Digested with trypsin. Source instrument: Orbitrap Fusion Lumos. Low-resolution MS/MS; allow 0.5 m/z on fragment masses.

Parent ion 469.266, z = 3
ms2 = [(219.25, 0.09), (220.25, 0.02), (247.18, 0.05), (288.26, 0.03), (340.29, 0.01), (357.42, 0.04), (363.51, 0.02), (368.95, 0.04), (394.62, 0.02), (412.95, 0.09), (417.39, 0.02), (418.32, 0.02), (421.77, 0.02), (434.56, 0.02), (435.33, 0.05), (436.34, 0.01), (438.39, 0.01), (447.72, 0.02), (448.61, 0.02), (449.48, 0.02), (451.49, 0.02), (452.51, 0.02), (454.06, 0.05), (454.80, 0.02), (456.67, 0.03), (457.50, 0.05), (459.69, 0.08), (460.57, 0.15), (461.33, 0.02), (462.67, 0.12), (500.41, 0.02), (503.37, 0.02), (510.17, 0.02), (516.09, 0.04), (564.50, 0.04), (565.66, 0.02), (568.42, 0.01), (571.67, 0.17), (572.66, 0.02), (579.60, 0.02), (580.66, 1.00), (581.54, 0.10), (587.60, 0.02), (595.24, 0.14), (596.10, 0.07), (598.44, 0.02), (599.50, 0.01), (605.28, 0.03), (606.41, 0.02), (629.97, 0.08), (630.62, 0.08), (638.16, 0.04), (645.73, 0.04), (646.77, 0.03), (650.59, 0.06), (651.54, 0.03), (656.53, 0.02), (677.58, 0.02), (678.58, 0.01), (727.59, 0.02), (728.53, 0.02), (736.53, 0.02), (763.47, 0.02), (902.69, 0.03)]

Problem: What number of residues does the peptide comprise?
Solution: Length: 12 residues.

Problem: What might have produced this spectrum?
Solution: FVEKPQIFVGNK (secure)

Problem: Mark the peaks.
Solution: 219.25 a2, 247.18 b2, 412.95 b7-18^2+, 417.39 y4, 516.09 y9^2+, 571.67 y10-18^2+ or y10-17^2+, 580.66 y10^2+, 629.97 y11^2+, 677.58 y6, 902.69 y8

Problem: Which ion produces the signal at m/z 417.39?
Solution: At m/z 417.39: y4, corresponding to the last 4 residues (VGNK), charge 1+.